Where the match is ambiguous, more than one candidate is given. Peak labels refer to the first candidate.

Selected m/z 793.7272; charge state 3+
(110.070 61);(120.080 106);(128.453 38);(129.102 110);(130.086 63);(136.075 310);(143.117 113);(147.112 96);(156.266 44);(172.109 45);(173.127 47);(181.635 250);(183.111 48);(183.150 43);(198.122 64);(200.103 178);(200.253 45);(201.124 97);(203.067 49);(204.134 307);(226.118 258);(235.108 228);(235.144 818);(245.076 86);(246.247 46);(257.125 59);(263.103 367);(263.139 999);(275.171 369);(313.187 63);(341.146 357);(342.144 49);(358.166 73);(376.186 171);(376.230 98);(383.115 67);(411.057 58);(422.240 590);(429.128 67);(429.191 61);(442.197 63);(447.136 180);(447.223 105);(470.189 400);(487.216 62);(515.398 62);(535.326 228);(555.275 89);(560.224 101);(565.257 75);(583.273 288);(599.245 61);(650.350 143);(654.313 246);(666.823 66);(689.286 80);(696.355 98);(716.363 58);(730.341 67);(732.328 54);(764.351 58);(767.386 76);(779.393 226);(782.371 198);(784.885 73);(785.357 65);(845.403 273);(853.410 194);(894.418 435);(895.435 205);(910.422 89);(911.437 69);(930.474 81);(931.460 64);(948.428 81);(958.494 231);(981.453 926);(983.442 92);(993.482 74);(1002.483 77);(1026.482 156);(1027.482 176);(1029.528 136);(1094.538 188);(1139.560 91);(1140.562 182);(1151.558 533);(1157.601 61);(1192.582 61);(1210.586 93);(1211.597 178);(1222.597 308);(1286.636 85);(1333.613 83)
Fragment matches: b2 at 263.139, y9 at 981.453, a2 at 235.144, y4 at 422.240, y11 at 1151.558, y8 at 894.418, internal PQDE at 470.189, y3 at 275.171, internal PQD at 341.146, immonium Y at 136.075, y12 at 1222.597, y2 at 204.134, internal PQDEL at 583.273, b7 at 845.403, internal PQ at 226.118, internal PQDELA at 654.313, b8 at 958.494, y5 at 535.326, y7 at 779.393, y10 at 1094.538, y21(2+) at 1140.562, internal SDED at 447.136, internal AQ at 200.103, b11-17 at 1211.597, internal DIF at 376.186, y6 at 650.350, b9 at 1029.528, y1-18 at 129.102, immonium F at 120.080, internal DIFA at 447.223, internal LS at 201.124, y1 at 147.112, internal DE at 245.076, y19(2+) at 1002.483, y19-18(2+) at 993.482, y13-18(2+) at 666.823, internal PQ-28 at 198.122, internal LAQ at 313.187, y1-17 at 130.086, internal QAG at 257.125, b6 at 716.363, internal SD at 203.067, internal LS-18 at 183.111, internal LS-28 at 173.127, internal AQ-28 at 172.109
Top candidate: VYLPQDELAQAGLSDEDIFAGK
How sure: high
Precursor error: -1.8 ppm
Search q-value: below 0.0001

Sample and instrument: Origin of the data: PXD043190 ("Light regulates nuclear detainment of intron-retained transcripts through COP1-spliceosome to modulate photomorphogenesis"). Derived from Arabidopsis thaliana. Recorded for this sample: genotype: DCS2 overexpression (YFP tag); treatment: immunoprecipitation bait DCS2 (YFP tag). The peptides come from proteins digested with trypsin. Acquisition: HCD on Orbitrap Fusion.